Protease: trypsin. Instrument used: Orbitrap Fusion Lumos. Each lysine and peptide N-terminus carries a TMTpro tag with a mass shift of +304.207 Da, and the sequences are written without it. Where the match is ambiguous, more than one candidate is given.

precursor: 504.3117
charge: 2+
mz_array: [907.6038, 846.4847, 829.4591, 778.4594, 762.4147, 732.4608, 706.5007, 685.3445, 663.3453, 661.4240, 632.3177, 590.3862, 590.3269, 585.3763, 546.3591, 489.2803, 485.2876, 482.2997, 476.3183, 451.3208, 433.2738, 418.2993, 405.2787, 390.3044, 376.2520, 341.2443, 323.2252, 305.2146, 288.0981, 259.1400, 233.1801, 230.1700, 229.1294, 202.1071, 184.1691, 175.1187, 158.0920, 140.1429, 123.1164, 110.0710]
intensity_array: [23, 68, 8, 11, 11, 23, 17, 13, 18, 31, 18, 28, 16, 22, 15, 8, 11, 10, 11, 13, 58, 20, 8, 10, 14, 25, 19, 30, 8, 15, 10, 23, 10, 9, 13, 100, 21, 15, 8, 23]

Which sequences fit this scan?
1. ITAAATR | very high, 99%

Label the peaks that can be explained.
ion	m/z
y1 +R	175.1187
y5	489.2803
y6 +T	590.3269
b1 +I	418.2993
b3 +TA	590.3862
b4 +A	661.4240
b5 +A	732.4608
y1-NH3	158.0920
y2-NH3	259.1400
a1	390.3044
tag ion	305.2146